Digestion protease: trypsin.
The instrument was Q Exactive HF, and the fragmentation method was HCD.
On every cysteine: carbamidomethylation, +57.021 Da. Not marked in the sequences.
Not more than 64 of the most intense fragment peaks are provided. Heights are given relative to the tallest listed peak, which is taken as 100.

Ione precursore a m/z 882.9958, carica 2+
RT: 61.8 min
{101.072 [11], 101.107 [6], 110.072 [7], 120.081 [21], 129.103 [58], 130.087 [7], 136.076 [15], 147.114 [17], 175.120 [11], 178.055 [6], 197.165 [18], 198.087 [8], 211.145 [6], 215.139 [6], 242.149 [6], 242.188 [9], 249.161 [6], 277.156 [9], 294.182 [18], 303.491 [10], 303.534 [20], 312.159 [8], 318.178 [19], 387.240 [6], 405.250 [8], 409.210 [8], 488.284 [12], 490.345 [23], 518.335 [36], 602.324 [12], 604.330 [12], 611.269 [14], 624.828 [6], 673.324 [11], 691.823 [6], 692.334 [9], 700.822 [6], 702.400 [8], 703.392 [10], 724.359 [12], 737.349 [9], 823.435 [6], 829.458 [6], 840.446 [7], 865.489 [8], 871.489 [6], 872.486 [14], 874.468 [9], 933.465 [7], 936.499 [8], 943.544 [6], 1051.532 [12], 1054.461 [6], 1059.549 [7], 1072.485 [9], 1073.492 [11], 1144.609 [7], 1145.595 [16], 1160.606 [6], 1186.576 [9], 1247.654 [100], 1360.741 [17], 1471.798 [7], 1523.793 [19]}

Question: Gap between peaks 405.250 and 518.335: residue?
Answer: The interval measures 113.085 and matches leucine or isoleucine (L/I), residue mass 113.084.

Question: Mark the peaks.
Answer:
m/z 147.114: y1 +K
m/z 294.182: y2 +F
m/z 409.210: y3 +D
m/z 611.269: y5 +SD
m/z 724.359: y6 +I
m/z 936.499: y8 +LV
m/z 1051.532: y9 +D
m/z 1247.654: y11 +PV
m/z 1360.741: y12 +L
m/z 1523.793: y13 +Y
m/z 242.188: b2 +KL
m/z 405.250: b3 +Y
m/z 518.335: b4 +L
m/z 1471.798: b13
m/z 129.103: y1-H2O
m/z 130.087: y1-NH3
m/z 277.156: y2-NH3
m/z 387.240: b3-H2O
m/z 101.107: a1
m/z 211.145: internal LP
m/z 312.159: internal PVD
m/z 120.081: imm F
m/z 136.076: imm Y

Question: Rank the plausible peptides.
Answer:
- KLYLPVDLVISDDFK: 0.99